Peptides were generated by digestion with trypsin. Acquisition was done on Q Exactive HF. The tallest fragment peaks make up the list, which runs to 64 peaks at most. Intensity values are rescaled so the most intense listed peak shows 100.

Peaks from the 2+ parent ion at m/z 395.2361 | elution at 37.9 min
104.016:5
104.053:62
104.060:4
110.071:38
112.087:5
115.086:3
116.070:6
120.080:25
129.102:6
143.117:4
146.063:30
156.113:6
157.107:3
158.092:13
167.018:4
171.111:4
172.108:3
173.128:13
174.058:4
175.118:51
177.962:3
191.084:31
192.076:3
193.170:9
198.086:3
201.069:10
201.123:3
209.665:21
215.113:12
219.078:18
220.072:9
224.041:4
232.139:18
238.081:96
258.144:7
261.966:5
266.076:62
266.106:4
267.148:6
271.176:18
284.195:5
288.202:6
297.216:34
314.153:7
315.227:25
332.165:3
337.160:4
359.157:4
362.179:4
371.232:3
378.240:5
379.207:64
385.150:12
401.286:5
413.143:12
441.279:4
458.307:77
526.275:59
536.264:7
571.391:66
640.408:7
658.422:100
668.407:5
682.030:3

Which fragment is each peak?
- 175.118: y1 +R
- 288.202: y2 +I
- 401.286: y3 +I
- 458.307: y4 +G
- 571.391: y5 +L
- 658.422: y6 +S
- 219.078: b2 +MS
- 332.165: b3 +L
- 157.107: y1-H2O
- 158.092: y1-NH3
- 271.176: y2-NH3
- 441.279: y4-NH3
- 640.408: y6-H2O
- 201.069: b2-H2O
- 314.153: b3-H2O
- 191.084: a2
- 143.117: int LG-CO
- 171.111: int LG
- 173.128: int SL-CO
- 201.123: int SL
- 258.144: int SLG
- 284.195: int LGI
- 104.053: imm M
- 112.087: imm R-NH3

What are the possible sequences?
MSLGIIR (confident, 99%)

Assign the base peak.
m/z 658.422, ion y6, the last 6 residues (SLGIIR), charge 1+.

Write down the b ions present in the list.
b2 and b3.